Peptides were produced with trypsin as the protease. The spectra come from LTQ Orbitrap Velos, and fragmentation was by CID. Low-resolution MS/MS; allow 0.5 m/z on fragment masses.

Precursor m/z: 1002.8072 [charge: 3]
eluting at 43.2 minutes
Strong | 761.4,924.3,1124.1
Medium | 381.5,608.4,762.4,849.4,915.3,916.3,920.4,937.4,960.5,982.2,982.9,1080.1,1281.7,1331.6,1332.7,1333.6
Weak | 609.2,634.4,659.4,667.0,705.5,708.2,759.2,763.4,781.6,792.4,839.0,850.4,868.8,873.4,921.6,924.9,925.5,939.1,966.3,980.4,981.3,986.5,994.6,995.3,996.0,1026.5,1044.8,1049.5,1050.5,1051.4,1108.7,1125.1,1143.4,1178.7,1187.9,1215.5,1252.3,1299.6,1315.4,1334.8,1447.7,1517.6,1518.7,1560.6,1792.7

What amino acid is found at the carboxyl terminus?
Lysine (K).

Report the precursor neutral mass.
The value is 3005.400 Da, the product of (m/z − 1.00728) and 3.

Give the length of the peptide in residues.
The peptide has 22 residues.

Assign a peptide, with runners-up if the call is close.
(+229.16)-REMDPEIDTMC(+125.05)PGQEAGSAEEK(+229.16) - firm

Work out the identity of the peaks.
761.4 -> b4, 762.4 -> b4 isotope, 608.4 -> b8++, 915.3 -> b13++, 849.4 -> y6, 920.4 -> y7, 381.5 -> b4++, 1331.6 -> y11, 634.4 -> y3, 1049.5 -> y8, 1215.5 -> b8, 850.4 -> y6 isotope, 792.4 -> y5, 1299.6 -> b9-NH3, 1447.7 -> b10, 705.5 -> y4

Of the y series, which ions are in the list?
y3, y4, y5, y6, y7, y8 and y11.

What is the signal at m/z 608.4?
The annotation at m/z 608.4 is b8++, which stands for the first 8 residues (REMDPEID), charge 2+.

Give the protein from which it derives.
Inositol 1,4,5-trisphosphate-gated calcium channel ITPR2 (Itpr2, Q9Z329), residues 1883 to 1904.

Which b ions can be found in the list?
b4, b8, b10 and b13.